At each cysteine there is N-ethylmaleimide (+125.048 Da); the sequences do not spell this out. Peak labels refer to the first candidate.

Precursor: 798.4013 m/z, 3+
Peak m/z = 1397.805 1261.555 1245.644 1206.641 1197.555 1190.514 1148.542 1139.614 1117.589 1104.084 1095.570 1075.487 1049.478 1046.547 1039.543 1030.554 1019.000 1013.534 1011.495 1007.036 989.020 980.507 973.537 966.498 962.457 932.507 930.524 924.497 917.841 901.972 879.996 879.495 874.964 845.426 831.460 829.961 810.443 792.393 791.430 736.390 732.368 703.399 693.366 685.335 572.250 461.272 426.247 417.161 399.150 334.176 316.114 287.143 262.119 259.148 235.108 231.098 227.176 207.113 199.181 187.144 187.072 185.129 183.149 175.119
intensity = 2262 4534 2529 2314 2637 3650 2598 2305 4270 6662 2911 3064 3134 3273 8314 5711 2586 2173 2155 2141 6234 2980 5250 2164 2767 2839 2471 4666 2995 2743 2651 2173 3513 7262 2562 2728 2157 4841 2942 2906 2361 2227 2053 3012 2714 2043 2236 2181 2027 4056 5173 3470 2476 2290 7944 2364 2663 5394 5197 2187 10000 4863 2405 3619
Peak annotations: 461.272 = y4 | 703.399 = y6 | 831.460 = y7 | 932.507 = y8 | 1046.547 = y9 | 1117.589 = y10 | 1245.644 = y11 | 810.443 = y14^2 | 874.964 = y15^2 | 924.497 = y16^2 | 989.020 = y17^2 | 1039.543 = y18^2 | 693.366 = y18^3 | 187.072 = b2 | 316.114 = b3 | 417.161 = b4 | 1049.478 = b9 | 1148.542 = b10 | 980.507 = y17-17^2 | 399.150 = b4-18 | 792.393 = p-18^3 | 185.129 = int LA | 231.098 = int ET
Call: DAETEVEKFVQANTQELAKDK, probability 0.99
Modified residues: none | Formula: C102H165N27O39 | Matched intensity: 39% | Cleavages seen: 14 of 20 | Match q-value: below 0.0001 | Observed mass: 2392.182 Da

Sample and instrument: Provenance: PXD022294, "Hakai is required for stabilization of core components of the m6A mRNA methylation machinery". The sample material stems from Drosophila melanogaster. Sample details: strain: S2R+; material: cells; genotype: control knockdown (lacZ dsRNA). Digested with trypsin. Instrument: Q Exactive Plus, HCD.